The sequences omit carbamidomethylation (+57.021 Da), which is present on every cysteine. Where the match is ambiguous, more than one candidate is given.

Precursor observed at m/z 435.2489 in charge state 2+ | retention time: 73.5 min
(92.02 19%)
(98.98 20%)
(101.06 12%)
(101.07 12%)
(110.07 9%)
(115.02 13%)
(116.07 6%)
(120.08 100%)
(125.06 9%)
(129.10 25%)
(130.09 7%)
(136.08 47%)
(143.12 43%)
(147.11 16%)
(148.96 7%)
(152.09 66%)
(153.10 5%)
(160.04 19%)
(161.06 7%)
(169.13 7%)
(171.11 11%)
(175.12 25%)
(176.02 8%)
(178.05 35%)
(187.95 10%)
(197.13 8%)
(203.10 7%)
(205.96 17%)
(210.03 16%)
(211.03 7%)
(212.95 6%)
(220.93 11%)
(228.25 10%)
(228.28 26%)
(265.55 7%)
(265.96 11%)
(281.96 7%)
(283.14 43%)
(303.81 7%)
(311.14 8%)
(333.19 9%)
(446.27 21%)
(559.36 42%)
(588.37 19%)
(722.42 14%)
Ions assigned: 175.12 [y1 +R], 333.19 [y3 +AS], 446.27 [y4 +L], 559.36 [y5 +L], 722.42 [y6 +Y], 311.14 [b2 +FY], 283.14 [a2], 120.08 [immonium F], 136.08 [immonium Y]
Interpretation: FYLLASR
Probability correct: 98%
Molecular formula: C42H64N10O10
Precursor mass error: +2.9 ppm
Bond coverage: 5 of 6
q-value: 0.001
Neutral mass: 868.483 Da
Residues the ladder does not order: A5-S6

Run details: This one is from Temnothorax nylanderi. Peptides were produced with trypsin as the protease. The measurements used Q Exactive HF as the mass spectrometer and HCD for fragmentation.